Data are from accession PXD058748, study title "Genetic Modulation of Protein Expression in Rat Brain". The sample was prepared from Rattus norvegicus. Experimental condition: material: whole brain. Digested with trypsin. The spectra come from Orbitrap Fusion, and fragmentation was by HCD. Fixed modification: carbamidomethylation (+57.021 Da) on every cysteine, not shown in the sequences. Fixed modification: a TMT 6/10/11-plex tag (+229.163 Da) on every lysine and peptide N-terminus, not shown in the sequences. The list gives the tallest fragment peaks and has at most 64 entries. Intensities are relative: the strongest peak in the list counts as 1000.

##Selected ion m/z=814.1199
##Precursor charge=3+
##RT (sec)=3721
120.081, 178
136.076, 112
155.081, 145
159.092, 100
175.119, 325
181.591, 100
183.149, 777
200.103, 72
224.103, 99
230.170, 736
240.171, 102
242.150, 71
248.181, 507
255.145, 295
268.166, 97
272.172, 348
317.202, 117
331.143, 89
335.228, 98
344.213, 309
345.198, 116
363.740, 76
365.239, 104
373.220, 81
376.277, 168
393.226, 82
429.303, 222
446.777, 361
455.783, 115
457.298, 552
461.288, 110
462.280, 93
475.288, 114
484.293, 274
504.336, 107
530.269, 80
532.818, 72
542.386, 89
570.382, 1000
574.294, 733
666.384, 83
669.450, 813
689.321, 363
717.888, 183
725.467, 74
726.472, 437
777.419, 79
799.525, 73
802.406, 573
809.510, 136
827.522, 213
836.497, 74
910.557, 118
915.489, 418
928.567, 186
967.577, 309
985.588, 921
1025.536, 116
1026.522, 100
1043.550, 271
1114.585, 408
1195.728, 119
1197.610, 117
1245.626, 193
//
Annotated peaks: int. GP 155.081, y1 175.119, int. AQ 200.103, intact tag 230.170, int. QL 242.150, y2-NH3 255.145, int. GPI 268.166, y2 272.172, int. MAQ 331.143, b1 344.213, y3 373.220, a2 429.303, b2 457.298, a3 542.386, b3 570.382, y5 574.294, b4 669.450, y6 689.321, b5 726.472, a6 799.525, y7 802.406, b6-H2O 809.510, b6 827.522, b7-H2O 910.557, y8 915.489, b7 928.567, b8-H2O 967.577, b8 985.588, y9-H2O 1025.536, y9-NH3 1026.522, y9 1043.550, y10 1114.585, b10 1195.728, y11 1245.626
Interpretation: NILVGTTGPIMAQLLDSNTPR
Estimated probability: 0.99
Modifications: only the fixed ones
Chemical formula: C103[13C]4H183N28[15N]O33S
Error: +0.8 ppm
Share of listed intensity explained: 70%
Order not fixed by the main ion series: P9-I10, S17-N18